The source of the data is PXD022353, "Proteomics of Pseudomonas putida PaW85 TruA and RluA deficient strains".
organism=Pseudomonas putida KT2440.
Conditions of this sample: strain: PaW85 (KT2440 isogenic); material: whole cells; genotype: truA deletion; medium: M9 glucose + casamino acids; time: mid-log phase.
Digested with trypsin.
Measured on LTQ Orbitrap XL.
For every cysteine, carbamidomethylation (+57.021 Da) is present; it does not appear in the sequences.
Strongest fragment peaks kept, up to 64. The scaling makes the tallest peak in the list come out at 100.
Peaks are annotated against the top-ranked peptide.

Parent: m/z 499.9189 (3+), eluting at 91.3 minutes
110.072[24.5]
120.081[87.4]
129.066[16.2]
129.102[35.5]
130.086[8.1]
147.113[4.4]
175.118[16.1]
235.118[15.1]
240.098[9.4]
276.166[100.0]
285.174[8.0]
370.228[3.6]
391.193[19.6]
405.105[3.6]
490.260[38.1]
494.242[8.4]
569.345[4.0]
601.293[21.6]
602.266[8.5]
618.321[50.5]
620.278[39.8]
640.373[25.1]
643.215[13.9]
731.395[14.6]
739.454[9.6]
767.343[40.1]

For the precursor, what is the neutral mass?
M = (m/z − 1.00728) × 3 = 1496.735 Da.

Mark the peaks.
175.118 y1 +R; 276.166 y2 +T; 391.193 y3 +D; 490.260 y4 +V; 618.321 y5 +Q; 731.395 y6 +L; 235.118 b2 +HP; 620.278 b5 +QQE; 767.343 b6 +F; 601.293 y5-NH3; 602.266 b5-H2O; 494.242 precursor-NH3^3; 110.072 H immonium; 120.081 F immonium

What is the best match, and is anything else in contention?
1) HPQQEFLQVDTR (99%)